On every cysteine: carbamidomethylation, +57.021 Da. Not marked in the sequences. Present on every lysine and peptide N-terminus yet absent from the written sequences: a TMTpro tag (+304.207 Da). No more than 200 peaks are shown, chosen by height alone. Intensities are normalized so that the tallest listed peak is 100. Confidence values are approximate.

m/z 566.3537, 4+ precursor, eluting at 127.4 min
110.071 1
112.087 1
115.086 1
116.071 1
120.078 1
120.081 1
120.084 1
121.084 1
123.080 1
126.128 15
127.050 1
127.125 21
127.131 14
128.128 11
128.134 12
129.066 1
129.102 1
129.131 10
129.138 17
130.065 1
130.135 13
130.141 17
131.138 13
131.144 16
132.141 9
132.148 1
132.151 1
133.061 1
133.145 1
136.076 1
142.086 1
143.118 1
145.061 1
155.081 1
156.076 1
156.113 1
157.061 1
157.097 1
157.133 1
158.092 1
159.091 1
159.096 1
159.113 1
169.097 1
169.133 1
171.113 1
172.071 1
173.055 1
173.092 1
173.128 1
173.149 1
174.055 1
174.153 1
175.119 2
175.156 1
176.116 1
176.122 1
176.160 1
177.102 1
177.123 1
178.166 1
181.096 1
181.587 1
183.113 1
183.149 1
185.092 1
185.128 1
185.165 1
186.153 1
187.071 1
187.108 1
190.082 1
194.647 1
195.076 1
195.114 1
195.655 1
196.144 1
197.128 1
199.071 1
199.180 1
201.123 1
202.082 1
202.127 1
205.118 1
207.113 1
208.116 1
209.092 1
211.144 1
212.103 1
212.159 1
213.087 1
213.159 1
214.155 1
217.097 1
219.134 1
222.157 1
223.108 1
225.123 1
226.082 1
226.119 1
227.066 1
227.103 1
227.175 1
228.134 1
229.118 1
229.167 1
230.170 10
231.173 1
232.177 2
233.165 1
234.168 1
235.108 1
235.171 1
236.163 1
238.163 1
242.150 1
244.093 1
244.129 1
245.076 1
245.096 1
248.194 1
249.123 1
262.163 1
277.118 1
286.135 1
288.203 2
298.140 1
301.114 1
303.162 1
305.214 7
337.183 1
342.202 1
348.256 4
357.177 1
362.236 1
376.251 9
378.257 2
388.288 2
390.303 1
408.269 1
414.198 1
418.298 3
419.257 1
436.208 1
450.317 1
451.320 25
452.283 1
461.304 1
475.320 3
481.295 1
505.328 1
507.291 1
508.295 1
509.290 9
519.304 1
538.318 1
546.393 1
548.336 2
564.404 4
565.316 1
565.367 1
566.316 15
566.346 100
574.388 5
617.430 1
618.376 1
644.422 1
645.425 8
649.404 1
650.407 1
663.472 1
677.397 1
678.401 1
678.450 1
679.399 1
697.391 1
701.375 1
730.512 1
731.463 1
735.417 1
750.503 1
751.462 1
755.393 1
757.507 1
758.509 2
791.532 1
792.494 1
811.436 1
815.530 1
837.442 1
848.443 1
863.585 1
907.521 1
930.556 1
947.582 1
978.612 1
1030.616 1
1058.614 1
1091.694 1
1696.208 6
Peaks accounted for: 451.320 is y1 +K | 564.404 is y2 +I | 663.472 is y3 +V | 750.503 is y4 +S | 863.585 is y5 +L | 978.612 is y6 +D | 1091.694 is y7 +L | 418.298 is b1 +I | 475.320 is b2 +G | 574.388 is b3 +V | 645.425 is b4 +A | 758.509 is b5 +I | 815.530 is b6 +G | 930.556 is b7 +D | 1058.614 is b8 +Q | 481.295 is y6-17^2+ | 390.303 is a1 | 546.393 is a3 | 617.430 is a4 | 730.512 is a5 | 1030.616 is a8 | 129.102 is int. GV-28 | 143.118 is int. VA-28 | 145.061 is int. GD-28 | 157.097 is int. GV | 157.133 is int. AI-28 | 159.113 is int. SV-28 | 169.097 is int. SV-18 | 171.113 is int. VA | 173.055 is int. GD | 173.128 is int. LS-28 | 183.113 is int. LS-18 | 185.128 is int. AI | 185.165 is int. VI-28 | 187.108 is int. SV | 199.180 is int. IL-28 | 201.123 is int. LS | 213.159 is int. VI | 214.155 is int. QI-28 | 227.175 is int. IL | 228.134 is int. GVA | 229.118 is int. LD | 242.150 is int. QI | 244.093 is int. DQ | 301.114 is int. GDQ | 342.202 is int. ILD | 357.177 is int. DQI | 414.198 is int. IGDQ | 305.214 is intact tag | 126.128 is tag reporter | 127.125 is tag reporter | 127.131 is tag reporter | 128.128 is tag reporter | 128.134 is tag reporter | 129.131 is tag reporter | 129.138 is tag reporter | 130.135 is tag reporter | 130.141 is tag reporter | 131.138 is tag reporter | 131.144 is tag reporter | 132.141 is tag reporter | 132.148 is tag reporter | 132.151 is tag reporter | 133.145 is tag reporter | 202.127 is int. LS iso1 | 245.096 is int. DQ iso1
ID: IGVAIGDQILDLSVIK - 0.99
Modifications: only the fixed ones | Chemical formula: C91[13C]14H182N20[15N]4O29 | Calculated mass: 2261.3856 Da | Error: +0.1 ppm | Cleavages seen: 15 of 15 | Protein match: Fumarylacetoacetase (Fah, P35505) | Taxon: Mus musculus | Residues whose order the peaks leave open: none

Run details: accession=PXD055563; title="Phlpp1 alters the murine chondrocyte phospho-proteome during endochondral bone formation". Sample organism: Mus musculus. Conditions of this sample: material: chondrocytes; extract: total protein (unenriched); fraction: 03. Digestion enzyme: trypsin. Instrument | Orbitrap Fusion Lumos.